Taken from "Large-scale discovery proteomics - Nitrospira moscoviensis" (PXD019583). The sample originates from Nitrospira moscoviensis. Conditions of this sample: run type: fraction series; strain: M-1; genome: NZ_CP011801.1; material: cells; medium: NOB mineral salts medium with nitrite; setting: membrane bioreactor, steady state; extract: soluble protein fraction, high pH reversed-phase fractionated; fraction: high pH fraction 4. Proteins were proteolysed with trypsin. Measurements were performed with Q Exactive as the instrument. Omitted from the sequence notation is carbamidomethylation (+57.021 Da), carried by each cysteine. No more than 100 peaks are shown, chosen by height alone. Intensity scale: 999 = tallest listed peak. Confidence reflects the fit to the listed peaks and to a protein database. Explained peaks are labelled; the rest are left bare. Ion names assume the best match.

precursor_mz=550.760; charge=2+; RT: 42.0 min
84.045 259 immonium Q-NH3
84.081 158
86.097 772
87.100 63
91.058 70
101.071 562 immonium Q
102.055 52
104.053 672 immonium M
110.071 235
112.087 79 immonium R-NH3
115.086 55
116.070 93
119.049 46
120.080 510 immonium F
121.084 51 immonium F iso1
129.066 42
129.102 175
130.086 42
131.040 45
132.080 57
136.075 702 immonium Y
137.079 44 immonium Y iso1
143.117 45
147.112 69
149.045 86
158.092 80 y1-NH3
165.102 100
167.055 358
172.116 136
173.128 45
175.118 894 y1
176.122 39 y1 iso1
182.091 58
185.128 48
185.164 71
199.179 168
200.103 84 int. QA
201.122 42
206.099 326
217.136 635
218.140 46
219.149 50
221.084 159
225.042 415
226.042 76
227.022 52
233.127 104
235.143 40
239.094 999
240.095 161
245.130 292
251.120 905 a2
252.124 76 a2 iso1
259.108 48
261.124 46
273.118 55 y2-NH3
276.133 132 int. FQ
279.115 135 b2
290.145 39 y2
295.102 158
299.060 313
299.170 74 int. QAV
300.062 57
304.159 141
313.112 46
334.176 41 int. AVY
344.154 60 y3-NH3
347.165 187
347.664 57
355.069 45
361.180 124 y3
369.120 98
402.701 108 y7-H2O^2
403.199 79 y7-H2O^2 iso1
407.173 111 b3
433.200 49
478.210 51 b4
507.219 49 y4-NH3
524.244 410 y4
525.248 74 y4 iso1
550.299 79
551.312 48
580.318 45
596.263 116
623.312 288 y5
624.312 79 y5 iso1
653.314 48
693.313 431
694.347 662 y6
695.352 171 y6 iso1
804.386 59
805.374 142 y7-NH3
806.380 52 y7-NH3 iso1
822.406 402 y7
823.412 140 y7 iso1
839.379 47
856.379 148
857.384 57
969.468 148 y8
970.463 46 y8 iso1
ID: MFQAVYADR (confidence 99%)
Modified residues: none
Monoisotopic mass: 1099.5121 Da
Intensity explained: 49%
Bonds covered: 8 of 8
Protein's organism: Nitrospira moscoviensis
Residues the ladder does not order: none